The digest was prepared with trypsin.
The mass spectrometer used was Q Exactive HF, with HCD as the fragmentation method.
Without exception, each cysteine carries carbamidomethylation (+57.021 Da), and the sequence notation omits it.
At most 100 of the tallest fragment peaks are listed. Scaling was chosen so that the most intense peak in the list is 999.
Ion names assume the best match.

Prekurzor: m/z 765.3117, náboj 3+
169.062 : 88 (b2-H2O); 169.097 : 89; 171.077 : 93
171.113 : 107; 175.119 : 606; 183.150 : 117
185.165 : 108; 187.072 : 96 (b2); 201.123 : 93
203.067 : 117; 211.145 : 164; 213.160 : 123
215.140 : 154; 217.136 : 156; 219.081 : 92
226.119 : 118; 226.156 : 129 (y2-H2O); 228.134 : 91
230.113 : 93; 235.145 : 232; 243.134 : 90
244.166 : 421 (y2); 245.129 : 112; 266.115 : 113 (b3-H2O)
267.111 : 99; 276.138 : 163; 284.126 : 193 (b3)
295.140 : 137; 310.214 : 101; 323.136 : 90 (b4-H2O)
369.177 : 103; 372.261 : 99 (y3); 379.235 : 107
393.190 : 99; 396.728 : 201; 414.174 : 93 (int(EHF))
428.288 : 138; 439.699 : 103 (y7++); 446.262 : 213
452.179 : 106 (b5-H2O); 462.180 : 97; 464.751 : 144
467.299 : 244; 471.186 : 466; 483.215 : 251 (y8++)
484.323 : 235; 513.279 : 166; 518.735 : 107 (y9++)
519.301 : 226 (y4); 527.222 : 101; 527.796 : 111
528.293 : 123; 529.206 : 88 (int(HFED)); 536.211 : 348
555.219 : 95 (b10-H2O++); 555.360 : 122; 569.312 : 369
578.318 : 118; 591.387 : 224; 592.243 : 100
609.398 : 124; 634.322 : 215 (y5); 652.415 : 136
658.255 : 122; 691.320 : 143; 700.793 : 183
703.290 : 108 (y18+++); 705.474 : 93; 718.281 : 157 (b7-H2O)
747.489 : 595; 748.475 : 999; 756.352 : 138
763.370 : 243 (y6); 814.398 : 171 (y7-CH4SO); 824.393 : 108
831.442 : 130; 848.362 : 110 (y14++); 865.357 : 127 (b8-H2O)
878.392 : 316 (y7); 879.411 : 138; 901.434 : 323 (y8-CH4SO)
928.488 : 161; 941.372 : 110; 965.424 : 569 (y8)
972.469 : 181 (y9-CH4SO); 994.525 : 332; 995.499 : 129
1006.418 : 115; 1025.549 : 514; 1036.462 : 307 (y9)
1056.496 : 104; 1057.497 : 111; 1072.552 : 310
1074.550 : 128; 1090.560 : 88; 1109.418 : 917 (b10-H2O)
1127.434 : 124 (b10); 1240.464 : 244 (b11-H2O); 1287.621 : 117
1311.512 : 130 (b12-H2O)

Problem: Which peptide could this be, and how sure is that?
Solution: EGPGEEHFEDMASDEDM[Oxidation]KPK [99%]